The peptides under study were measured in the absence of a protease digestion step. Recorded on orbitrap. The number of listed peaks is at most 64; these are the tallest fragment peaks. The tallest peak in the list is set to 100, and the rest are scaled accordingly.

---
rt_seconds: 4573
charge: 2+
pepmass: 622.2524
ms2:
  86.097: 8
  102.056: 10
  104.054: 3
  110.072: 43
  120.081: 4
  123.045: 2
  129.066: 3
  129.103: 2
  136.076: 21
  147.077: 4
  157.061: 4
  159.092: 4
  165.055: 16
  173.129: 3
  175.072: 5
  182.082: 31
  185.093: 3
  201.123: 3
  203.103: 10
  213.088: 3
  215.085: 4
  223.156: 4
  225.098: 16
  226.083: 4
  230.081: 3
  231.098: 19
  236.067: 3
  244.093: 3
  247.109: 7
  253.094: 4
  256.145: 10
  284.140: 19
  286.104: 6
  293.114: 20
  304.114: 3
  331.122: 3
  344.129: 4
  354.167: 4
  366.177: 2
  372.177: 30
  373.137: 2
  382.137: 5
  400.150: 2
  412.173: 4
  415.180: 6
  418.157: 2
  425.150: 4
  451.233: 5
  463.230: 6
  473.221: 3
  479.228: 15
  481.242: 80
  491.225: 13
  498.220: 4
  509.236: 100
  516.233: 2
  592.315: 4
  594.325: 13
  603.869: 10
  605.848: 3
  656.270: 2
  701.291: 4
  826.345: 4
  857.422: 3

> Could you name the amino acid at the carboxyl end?
Tyrosine, Y.

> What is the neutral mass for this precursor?
Applying (m/z − 1.00728) × 2 yields 1242.490 Da.

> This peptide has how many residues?
Length: 10 residues.

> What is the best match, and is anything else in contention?
SSENPWMTEY [very high, 99%]

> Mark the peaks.
182.082 y1 | 136.076 imm(Y) | 293.114 y2-H2O | 102.056 imm(E) | 286.104 b3-H2O | 175.072 b2 | 159.092 imm(W) | 412.173 y3 | 701.291 b6 | 826.345 y6 | 147.077 a2 | 157.061 b2-H2O | 104.054 imm(M) | 304.114 b3 | 400.150 b4-H2O | 418.157 b4